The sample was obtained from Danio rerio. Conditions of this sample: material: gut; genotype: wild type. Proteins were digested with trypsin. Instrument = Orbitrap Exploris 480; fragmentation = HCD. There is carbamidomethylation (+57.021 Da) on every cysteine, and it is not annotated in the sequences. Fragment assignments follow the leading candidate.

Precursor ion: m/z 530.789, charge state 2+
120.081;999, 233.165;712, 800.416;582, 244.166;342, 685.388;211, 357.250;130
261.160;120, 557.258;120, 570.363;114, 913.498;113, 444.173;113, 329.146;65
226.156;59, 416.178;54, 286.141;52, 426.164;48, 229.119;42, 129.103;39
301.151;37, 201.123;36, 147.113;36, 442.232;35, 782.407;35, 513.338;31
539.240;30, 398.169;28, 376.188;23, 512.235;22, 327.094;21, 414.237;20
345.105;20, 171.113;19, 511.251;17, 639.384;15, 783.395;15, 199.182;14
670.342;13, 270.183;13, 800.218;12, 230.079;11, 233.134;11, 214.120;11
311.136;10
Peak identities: 147.11 is y1; 244.17 is y2; 357.25 is y3; 513.34 is y5; 570.36 is y6; 685.39 is y7; 800.42 is y8; 913.50 is y9; 261.16 is b2; 376.19 is b3; 129.10 is y1-H2O; 226.16 is y2-H2O; 782.41 is y8-H2O; 783.40 is y8-NH3; 233.17 is a2; 201.12 is internal LD-CO; 214.12 is internal GGV; 229.12 is internal LD; 230.08 is internal N[+0.9840]GG; 270.18 is internal GVL; 329.15 is internal N[+0.9840]GGV; 345.11 is internal DN[+0.9840]GG; 120.08 is imm(F)
Assignment: FLDN[+0.9840]GGVLPK [99%]
Modifications: deamidation on N4; Elemental formula: C49H77N11O15; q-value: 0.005; Protein's organism: Danio rerio; Observed mass: 1059.563 Da; Stretches of unproven order: G6-V7